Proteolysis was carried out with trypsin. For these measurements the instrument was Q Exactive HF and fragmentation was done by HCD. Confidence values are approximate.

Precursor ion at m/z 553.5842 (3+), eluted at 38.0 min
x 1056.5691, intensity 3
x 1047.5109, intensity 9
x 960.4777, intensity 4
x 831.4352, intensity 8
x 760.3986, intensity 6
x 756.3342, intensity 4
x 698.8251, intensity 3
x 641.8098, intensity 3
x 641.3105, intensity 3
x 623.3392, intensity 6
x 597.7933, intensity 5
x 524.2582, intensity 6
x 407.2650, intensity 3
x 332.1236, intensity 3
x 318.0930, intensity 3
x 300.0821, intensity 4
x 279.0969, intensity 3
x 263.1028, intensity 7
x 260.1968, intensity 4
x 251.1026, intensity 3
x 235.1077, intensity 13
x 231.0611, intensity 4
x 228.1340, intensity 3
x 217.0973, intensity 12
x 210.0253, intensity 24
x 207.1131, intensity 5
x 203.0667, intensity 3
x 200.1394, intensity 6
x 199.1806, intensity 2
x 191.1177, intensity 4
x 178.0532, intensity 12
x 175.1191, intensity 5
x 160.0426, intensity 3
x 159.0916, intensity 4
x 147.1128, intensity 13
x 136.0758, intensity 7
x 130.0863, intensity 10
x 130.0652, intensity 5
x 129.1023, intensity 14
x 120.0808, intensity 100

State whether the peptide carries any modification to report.
None.

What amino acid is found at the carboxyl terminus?
K (lysine).

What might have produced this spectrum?
FDDSFSEAHSEFLK
Probability: 99%
Next best: n/a

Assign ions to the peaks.
120.0808 F immonium | 129.1023 y1-H2O | 235.1077 a2 | 147.1128 y1 | 130.0863 y1-NH3 | 1047.5109 y9 | 831.4352 y7 | 263.1028 b2 | 524.2582 y9 2+ | 760.3986 y6 | 623.3392 y5 | 597.7933 y10 2+ | 260.1968 y2 | 231.0611 int DD | 960.4777 y8 | 756.3342 y13 2+ | 300.0821 int DDS-H2O | 318.0930 int DDS | 641.8098 y11 2+ 13C | 698.8251 y12 2+ | 407.2650 y3 | 203.0667 int DS | 641.3105 y11 2+